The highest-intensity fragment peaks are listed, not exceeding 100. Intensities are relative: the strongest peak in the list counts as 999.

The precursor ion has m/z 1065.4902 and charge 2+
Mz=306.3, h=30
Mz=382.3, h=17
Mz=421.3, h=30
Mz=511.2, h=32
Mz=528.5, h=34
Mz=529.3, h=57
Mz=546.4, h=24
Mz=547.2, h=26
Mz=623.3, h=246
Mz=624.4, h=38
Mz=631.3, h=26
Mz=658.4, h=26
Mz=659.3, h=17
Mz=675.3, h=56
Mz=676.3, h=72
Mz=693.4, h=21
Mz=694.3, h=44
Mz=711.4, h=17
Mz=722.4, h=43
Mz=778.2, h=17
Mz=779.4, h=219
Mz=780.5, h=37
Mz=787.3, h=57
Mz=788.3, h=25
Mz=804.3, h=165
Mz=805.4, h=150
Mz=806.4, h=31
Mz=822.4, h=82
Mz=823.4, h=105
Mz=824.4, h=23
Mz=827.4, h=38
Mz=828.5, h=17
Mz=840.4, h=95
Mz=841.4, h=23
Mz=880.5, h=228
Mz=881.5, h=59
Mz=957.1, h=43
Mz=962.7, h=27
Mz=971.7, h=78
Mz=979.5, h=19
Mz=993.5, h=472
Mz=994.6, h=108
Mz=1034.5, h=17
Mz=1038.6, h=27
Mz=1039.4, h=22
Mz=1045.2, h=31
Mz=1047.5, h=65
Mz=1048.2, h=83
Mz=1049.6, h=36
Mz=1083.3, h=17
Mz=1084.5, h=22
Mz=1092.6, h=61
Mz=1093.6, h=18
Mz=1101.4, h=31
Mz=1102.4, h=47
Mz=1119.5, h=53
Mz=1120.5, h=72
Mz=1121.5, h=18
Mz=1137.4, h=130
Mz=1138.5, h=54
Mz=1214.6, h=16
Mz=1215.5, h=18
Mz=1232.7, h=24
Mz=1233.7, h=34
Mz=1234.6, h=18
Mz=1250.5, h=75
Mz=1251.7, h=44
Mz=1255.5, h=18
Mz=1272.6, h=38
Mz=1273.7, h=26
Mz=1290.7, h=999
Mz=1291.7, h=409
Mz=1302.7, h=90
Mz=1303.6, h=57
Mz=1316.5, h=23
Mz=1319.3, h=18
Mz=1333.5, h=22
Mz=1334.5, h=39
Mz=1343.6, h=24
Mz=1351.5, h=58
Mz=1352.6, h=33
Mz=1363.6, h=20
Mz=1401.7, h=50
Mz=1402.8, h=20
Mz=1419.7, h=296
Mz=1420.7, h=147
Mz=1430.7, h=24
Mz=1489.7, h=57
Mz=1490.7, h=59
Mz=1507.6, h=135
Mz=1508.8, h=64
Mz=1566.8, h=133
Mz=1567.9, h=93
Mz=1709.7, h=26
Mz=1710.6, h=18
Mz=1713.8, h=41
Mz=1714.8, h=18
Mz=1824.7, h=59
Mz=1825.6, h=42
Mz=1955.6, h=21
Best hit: STGGNFFEPTVLTGVSDDMR (confidence 99%)
Calculated mass: 2128.9735 Da
Intensity explained: 76%
Peak labels: 306.3 [y2]; 421.3 [y3]; 623.3 [y5]; 722.4 [y6]; 779.4 [y7]; 880.5 [y8]; 993.5 [y9]; 1092.6 [y10]; 1290.7 [y12]; 1419.7 [y13]; 1566.8 [y14]; 1713.8 [y15]; 971.7 [y18++]; 711.4 [b7]; 840.4 [b8]; 1038.6 [b10]; 1137.4 [b11]; 1250.5 [b12]; 1351.5 [b13]; 1507.6 [b15]; 1709.7 [b17]; 1824.7 [b18]; 1272.6 [y12-H2O]; 1401.7 [y13-H2O]; 546.4 [b6-H2O]; 547.2 [b6-NH3]; 693.4 [b7-H2O]; 694.3 [b7-NH3]; 822.4 [b8-H2O]; 823.4 [b8-NH3]; 1119.5 [b11-H2O]; 1120.5 [b11-NH3]; 1232.7 [b12-H2O]; 1233.7 [b12-NH3]; 1334.5 [b13-NH3]; 1489.7 [b15-H2O]; 1490.7 [b15-NH3]; 624.4 [y5 M+1]; 780.5 [y7 M+1]; 824.4 [b8-NH3 M+1]; 841.4 [b8 M+1]; 881.5 [y8 M+1]; 994.6 [y9 M+1]; 1039.4 [b10 M+1]; 1093.6 [y10 M+1]; 1121.5 [b11-NH3 M+1]; 1138.5 [b11 M+1]; 1234.6 [b12-NH3 M+1]; 1251.7 [b12 M+1]; 1291.7 [y12 M+1]; 1352.6 [b13 M+1]; 1420.7 [y13 M+1]; 1567.9 [y14 M+1]; 1710.6 [b17 M+1]; 1714.8 [y15 M+1]; 1825.6 [b18 M+1]

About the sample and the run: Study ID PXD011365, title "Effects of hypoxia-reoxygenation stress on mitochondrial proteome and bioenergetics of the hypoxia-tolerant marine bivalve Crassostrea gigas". Biological source: Magallana gigas. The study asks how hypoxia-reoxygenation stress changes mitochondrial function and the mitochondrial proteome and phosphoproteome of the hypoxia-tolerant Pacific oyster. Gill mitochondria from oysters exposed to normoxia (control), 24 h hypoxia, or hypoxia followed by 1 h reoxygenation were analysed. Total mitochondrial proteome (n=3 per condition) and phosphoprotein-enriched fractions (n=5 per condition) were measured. Conditions of this sample: material: gill mitochondria. Digestion enzyme: trypsin. Peptides were fragmented with CID. Expect fragment mass errors of up to 0.5 m/z.